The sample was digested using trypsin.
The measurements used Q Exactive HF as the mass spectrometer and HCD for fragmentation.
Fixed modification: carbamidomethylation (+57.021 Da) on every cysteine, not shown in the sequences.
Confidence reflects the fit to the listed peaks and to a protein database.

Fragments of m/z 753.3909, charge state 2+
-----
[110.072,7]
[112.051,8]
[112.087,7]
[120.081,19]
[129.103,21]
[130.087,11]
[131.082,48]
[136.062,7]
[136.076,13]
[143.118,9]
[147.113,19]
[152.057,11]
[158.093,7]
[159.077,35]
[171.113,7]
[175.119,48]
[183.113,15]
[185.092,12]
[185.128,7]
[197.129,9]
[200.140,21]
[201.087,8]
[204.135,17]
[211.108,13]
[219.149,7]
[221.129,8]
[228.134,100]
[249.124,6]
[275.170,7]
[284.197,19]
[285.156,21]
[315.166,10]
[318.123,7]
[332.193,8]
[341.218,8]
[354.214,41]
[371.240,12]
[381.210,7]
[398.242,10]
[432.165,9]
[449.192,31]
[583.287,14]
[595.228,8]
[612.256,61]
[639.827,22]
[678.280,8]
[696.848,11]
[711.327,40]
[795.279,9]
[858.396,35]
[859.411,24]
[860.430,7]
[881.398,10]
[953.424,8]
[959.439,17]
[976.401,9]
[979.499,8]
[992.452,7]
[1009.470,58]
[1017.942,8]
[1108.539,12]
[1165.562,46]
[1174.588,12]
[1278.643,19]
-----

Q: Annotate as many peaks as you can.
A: 147.113 = y(1) +K | 204.135 = y(2) +G | 332.193 = y(3) +Q | 1009.470 = y(9) | 1108.539 = y(10) +V | 1165.562 = y(11) +G | 583.287 = y(11) 2+ | 1278.643 = y(12) +L | 639.827 = y(12) 2+ | 696.848 = y(13) 2+ +N | 228.134 = b(2) +IN | 341.218 = b(3) +L | 398.242 = b(4) +G | 1174.588 = b(11) | 129.103 = y(1)-H2O | 130.087 = y(1)-NH3 | 315.166 = y(3)-NH3 | 992.452 = y(9)-NH3 | 211.108 = b(2)-NH3 | 381.210 = b(4)-NH3 | 200.140 = a(2) | 285.156 = int NLG | 112.087 = imm. R-NH3 | 136.076 = imm. Y

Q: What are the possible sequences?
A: INLGVGAYRDDQGK, secure, 99%

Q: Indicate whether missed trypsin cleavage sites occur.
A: 1 missed, following R9.

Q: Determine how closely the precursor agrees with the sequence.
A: Theoretical m/z 753.3890; mass error +2.5 ppm.

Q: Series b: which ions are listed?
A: b2, b3, b4 and b11.